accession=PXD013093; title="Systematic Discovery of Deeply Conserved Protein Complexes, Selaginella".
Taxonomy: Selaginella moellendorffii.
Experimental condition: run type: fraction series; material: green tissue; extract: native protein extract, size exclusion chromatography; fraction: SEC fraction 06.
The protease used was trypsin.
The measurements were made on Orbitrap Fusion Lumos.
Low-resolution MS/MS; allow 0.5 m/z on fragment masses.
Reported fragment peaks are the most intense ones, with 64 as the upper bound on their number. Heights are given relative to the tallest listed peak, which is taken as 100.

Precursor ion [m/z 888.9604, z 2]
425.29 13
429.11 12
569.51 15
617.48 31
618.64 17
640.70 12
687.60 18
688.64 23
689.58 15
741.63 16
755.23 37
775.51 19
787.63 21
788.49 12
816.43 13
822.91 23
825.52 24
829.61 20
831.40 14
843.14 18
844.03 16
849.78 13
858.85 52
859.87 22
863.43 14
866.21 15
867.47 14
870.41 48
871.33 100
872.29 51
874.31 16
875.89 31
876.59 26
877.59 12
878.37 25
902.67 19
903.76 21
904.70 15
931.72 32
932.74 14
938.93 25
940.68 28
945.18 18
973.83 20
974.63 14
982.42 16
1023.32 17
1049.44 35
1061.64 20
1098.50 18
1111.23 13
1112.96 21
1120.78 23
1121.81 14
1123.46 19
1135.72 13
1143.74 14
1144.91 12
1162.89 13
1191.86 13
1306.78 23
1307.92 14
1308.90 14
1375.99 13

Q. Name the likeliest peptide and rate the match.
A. NTAALDAFADAVIESLR
Confidence: 0.99

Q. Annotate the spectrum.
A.
ion	m/z
y5	617.48
y7	787.63
y8	902.67
y10	1120.78
y11	1191.86
y12	1306.78
b11	1061.64
b12-NH3	1143.74
y7 M+1	788.49
y10 M+1	1121.81
b12-NH3 M+1	1144.91
y12 M+1	1307.92

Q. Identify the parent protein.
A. Uncharacterized protein CYP785A10 (CYP785A10, D8SW08), residues 204 to 220 (other genes whose proteins hold it: 2).